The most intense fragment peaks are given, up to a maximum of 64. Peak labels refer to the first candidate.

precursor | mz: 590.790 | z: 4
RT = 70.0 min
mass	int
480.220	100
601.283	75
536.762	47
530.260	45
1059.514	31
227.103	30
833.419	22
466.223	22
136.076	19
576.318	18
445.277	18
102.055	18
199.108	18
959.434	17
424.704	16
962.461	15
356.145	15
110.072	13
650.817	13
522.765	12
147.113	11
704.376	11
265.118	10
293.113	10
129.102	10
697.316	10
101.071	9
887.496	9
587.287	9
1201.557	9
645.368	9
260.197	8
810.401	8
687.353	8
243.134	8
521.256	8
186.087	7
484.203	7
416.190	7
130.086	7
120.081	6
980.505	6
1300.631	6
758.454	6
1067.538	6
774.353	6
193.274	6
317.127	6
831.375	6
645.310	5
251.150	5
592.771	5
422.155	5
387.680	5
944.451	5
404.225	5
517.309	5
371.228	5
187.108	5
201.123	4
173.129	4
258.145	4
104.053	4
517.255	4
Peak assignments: 147.113 = y1 +K, 260.197 = y2 +L, 445.277 = y4 +GQ, 576.318 = y5 +M, 704.376 = y6 +Q, 833.419 = y7 +E, 962.461 = y8 +E, 1059.514 = y9 +P, 530.260 = y9++, 251.150 = b2 +HL, 517.255 = b4 +EH, 645.310 = b5 +Q, 774.353 = b6 +E, 387.680 = b6++, 831.375 = b7 +G, 416.190 = b7++, 959.434 = b8 +Q, 480.220 = b8++, 536.762 = b9++ +L, 1201.557 = b10 +E, 601.283 = b10++, 1300.631 = b11 +V, 650.817 = b11++, 129.102 = y1-H2O, 130.086 = y1-NH3, 371.228 = y3-NH3, 687.353 = y6-NH3, 944.451 = y8-H2O, 521.256 = y9-H2O++, 592.771 = b10-NH3++, 186.087 = int. GQ, 199.108 = int. PE-CO, 227.103 = int. PE, 243.134 = int. LE, 317.127 = int. QMG, 356.145 = int. PEE, 484.203 = int. PEEQ, 101.071 = imm(Q), 102.055 = imm(E), 104.053 = imm(M), 110.072 = imm(H)
Proposed peptides:
1. HLEHQEGQLEVPEEQMGQLK selected as M+1 (high)
Intensity explained: 77%
Organism: Homo sapiens

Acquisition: The sample was sourced from Homo sapiens. Proteins were proteolysed with trypsin. Spectra were acquired by HCD fragmentation.